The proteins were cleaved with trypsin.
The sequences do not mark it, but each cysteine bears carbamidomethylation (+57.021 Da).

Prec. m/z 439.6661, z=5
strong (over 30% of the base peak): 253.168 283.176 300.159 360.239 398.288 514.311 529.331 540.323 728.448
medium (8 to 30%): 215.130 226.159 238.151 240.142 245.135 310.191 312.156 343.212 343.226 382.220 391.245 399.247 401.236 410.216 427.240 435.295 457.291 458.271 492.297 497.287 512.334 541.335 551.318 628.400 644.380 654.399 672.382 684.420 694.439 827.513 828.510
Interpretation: MLRGVNVLADAVKVTLGPKGR [90%]
Modified residues: none; Formula: C96H172N30O26S; Calculated mass: 2193.2780 Da; Share of listed intensity explained: 35%; Bond coverage: 7 of 20
Peak labels: 514.311 y5 | 728.448 y7 | 283.176 int. GPK | 300.159 int. LAD | 360.239 y3 | 343.212 y3-NH3 | 497.287 y5-NH3 | 457.291 y4 | 245.135 b2 | 401.236 b3 | 827.513 y8